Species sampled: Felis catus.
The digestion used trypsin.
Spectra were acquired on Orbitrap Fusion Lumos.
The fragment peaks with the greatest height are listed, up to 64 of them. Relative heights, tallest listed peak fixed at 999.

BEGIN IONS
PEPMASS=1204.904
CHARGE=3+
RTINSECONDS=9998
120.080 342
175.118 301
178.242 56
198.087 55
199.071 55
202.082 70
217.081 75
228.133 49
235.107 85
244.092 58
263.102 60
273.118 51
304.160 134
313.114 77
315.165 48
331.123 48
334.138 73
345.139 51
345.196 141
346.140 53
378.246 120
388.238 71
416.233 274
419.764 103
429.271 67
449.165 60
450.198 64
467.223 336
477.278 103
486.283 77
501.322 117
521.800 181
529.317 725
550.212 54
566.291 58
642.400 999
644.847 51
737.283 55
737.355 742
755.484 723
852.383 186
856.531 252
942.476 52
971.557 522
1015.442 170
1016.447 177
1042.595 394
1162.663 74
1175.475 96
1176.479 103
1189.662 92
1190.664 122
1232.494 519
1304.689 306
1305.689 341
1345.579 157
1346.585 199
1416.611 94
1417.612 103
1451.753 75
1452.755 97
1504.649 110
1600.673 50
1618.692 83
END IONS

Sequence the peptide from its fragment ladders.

The precursor is at m/z 1204.904, its charge is 3+, and its neutral mass is 3611.690 Da.

Series: y; read from: C-terminus; start: water plus a proton (19.018):
y1 175.118: +156.100 = R
y2 304.160: +129.042 = E
y3 467.223: +163.063 = Y
y4 566.291: +99.068 = V
y6 737.355: +171.064 = a gap consistent with G + N
y7 852.383: +115.028 = D
y8 1015.442: +163.059 = Y
y9 1175.475: +160.033 = C(+57.02)
y10 1232.494: +57.019 = G
y11 1345.579: +113.085 = L/I
y12 1416.611: +71.032 = A
Step from the final y ion to the whole peptide (MH+): 2196.09 = residues not identified by this step

Take a proton (1.007) as the start and read the b series from the N-terminus:
b1 345.196: +344.189 = D with the terminal +229.16
b2 416.233: +71.037 = A
b3 529.317: +113.084 = L/I
b4 642.400: +113.083 = L/I
b5 755.484: +113.084 = L/I
b6 856.531: +101.047 = T
b7 971.557: +115.026 = D
b8 1042.595: +71.038 = A
b9 1189.662: +147.067 = F
b10 1304.689: +115.027 = D
b11 1451.753: +147.064 = F

From b 1451.753, y 1416.611 and the neutral mass: 745.34 = residues not identified by this step

Sequence with mass gaps: [TMT6plex]-DALLLTDAFDF[745.34]ALGC[Carbamidomethyl]YD[171.064]VYER. L = Leu or Ile.

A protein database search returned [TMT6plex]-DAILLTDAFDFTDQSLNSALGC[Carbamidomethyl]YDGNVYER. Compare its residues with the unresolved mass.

TDQSLNS accounts for the 745.34 gap (calc. 745.324).
GN accounts for the 171.064 gap (calc. 171.064).
Calculated mass 3611.693 Da; observed 3611.690 Da.

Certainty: confident
Fragment annotation:
120.08: immonium F
175.12: y1
199.07: int(TD-H2O)
202.08: int(NS)
217.08: int(TD)
228.13: int(LN)
235.11: int(FD-CO)
244.09: int(DQ)
263.10: int(FD)
273.12: int(NSA)
304.16: y2
313.11: int(DQS-H2O)
315.17: int(SLN)
331.12: int(DQS)
334.14: int(DAF)
345.14: int(TDQ)
345.20: b1
388.24: a2
416.23: b2
449.17: int(DAFD)
450.20: y3-NH3
467.22: y3
501.32: a3
529.32: b3
566.29: y4
642.40: b4
737.36: y6
755.48: b5
852.38: y7
856.53: b6
971.56: b7
1015.44: y8
1016.45: y8 iso1
1042.60: b8
1175.48: y9
1176.48: y9 iso1
1189.66: b9
1190.66: b9 iso1
1232.49: y10
1304.69: b10
1305.69: b10 iso1
1345.58: y11
1346.59: y11 iso1
1416.61: y12
1417.61: y12 iso1
1451.75: b11
1452.76: b11 iso1
1600.67: y14-NH3